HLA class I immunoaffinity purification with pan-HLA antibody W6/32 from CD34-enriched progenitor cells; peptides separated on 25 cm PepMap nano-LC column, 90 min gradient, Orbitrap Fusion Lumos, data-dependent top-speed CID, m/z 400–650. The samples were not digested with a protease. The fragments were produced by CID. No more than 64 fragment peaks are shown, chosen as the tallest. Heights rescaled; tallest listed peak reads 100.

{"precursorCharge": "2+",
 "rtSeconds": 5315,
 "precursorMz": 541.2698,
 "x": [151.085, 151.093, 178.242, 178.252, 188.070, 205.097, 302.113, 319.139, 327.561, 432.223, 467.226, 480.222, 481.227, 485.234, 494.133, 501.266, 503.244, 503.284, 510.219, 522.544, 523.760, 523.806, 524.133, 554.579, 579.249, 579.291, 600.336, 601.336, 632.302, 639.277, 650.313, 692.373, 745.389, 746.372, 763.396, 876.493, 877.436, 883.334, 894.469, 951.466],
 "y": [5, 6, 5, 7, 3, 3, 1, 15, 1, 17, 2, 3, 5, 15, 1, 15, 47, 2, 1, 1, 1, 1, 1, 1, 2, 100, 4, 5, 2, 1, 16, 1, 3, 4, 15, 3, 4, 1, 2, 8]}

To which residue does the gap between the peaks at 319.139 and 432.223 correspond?
Delta = 113.084; match: leucine or isoleucine (L/I) (residue mass 113.084).

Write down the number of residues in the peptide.
The peptide has 9 residues.

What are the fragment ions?
| m/z | ion |
|---|---|
| 205.097 | y(1) +W |
| 319.139 | y(2) +N |
| 432.223 | y(3) +I |
| 579.291 | y(4) +F |
| 692.373 | y(5) +I |
| 503.244 | b(5) |
| 650.313 | b(6) +F |
| 763.396 | b(7) +I |
| 877.436 | b(8) +N |
| 302.113 | y(2)-NH3 |
| 485.234 | b(5)-H2O |
| 632.302 | b(6)-H2O |
| 745.389 | b(7)-H2O |
| 746.372 | b(7)-NH3 |

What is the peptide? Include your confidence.
TSNSIFINW
ID confidence: confident

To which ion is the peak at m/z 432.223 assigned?
The annotation at m/z 432.223 is y(3), which stands for the last 3 residues (INW), charge 1+.

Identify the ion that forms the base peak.
What appears at m/z 579.291 is y(4), namely the last 4 residues (FINW), charge 1+.

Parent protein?
Testis-expressed protein 10 (TEX10, Q9NXF1), residues 261 to 269.

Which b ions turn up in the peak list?
b5, b6, b7 and b8.